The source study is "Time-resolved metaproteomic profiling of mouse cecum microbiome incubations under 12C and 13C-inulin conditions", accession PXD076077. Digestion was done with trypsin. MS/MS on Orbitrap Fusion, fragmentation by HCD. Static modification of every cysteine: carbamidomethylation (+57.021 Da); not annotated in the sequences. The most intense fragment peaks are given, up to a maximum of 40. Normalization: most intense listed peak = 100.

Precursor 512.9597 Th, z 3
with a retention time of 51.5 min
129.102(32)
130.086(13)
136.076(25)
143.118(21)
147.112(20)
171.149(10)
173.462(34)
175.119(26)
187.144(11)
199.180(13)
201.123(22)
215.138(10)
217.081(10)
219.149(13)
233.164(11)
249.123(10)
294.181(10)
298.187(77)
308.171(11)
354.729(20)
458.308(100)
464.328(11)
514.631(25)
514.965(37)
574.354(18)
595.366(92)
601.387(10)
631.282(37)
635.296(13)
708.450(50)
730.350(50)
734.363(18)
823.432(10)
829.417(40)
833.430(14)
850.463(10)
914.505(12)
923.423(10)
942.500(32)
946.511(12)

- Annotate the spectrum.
  175.119 is y1, 458.308 is y4, 595.366 is y5, 298.187 is y5^2, 708.450 is y6, 354.729 is y6^2, 631.282 is b5, 730.350 is b6, 829.417 is b7, 942.500 is b8, 914.505 is a8, 308.171 is int. LHG

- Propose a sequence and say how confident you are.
  RPFDDVVLHGLIR [firm, 99%]

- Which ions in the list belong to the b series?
  b5, b6, b7 and b8.

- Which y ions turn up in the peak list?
  y1, y4, y5 and y6.

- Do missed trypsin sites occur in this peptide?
  No site was missed.

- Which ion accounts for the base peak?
  The peak at m/z 458.308 is the ion y4, which here means the last 4 residues (GLIR), charge 1+.